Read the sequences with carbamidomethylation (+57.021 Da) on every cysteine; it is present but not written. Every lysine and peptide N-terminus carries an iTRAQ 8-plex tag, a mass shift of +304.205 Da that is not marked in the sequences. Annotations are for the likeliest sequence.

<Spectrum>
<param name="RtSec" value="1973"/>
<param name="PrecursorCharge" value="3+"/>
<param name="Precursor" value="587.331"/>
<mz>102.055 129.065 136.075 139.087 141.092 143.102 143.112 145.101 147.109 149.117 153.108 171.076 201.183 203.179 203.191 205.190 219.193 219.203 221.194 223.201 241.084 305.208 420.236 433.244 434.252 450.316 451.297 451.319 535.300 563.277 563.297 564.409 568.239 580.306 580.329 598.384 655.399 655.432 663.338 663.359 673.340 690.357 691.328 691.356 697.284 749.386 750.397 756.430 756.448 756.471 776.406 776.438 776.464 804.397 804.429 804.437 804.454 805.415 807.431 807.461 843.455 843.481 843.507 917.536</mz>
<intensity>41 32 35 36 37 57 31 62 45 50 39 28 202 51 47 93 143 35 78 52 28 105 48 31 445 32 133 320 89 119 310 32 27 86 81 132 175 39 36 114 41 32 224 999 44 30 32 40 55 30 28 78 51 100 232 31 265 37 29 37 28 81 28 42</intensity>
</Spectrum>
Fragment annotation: b3+ = 691.356, b1+ = 434.252, y1+ = 451.319, b2+ = 563.297, y3+ = 655.399, y2+ = 598.384, a3+ = 663.359, a2+ = 535.300, y5+ = 843.481, a4+ = 776.438, y4+ = 756.448, b5+ = 917.536, immonium E = 102.055, b3-H2O+ = 673.340, b4+ = 804.437
ID: EEQLLSTGFK
Reliability: very strong, 99%
Modified residues: only the fixed ones
Calculated monoisotopic mass: 1758.9977 Da
Backbone bonds with an ion: 9 of 9
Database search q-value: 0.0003
Protein: Titin (TTN, A0ABI8A553)
Residues: 3266-3275
Species: Felis catus
Measured neutral mass: 1758.971 Da

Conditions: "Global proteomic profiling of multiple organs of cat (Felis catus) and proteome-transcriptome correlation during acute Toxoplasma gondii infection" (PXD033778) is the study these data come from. Sample from Felis catus. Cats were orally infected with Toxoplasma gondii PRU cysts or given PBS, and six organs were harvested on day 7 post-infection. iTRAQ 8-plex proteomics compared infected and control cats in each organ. Protein digestion was performed with trypsin. Acquired on TripleTOF 5600.